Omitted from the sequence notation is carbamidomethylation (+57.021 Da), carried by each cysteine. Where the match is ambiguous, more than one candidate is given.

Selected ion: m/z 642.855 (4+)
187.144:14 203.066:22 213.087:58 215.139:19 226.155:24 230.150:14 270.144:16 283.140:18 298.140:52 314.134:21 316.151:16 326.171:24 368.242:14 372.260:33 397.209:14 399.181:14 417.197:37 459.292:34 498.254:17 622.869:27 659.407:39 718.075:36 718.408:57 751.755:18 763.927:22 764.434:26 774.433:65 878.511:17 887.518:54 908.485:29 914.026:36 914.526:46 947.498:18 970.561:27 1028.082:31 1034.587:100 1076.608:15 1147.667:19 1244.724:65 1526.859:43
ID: DSITPDIATKPGQPLFLDSISPKK
Confidence in the match: 99%
Other possibilities: none close
Mods: none
Formula: C116H190N28O37
Protein match: Zinc finger protein 800 (ZNF800, Q2TB10)
Position in protein: 316-339
Protein's organism: Homo sapiens
Measured neutral mass: 2567.391 Da
Explained peaks:
mz,ion
187.144,int(IT-CO)
203.066,b2+
213.087,int(PD)
215.139,int(IT)
226.155,int(KP)
230.150,y4++
283.140,int(PGQ)
298.140,b3-H2O+
314.134,int(TPD)
316.151,b3+
326.171,int(PDI)
372.260,y3+
397.209,int(PDIA)
417.197,b4+
459.292,y4+
498.254,int(PDIAT)
622.869,y11++
659.407,y6+
718.075,y20+++
718.408,y20+++ isotope
751.755,y21+++
763.927,y14++
764.434,y14++ isotope
774.433,y7+
878.511,y16++
887.518,y8+
914.026,y17++
914.526,y17++ isotope
970.561,y18++
1028.082,y19++
1034.587,y9+
1076.608,y20++
1147.667,y10+
1244.724,y11+
1526.859,y14+

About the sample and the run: Material from Homo sapiens was analysed. Experimental condition: strain: U2OS; treatment: untreated; time: 0 h; extract: His10-SUMO-2 conjugate purification (denaturing). Cleavage enzyme: trypsin. MS/MS fragmentation: HCD.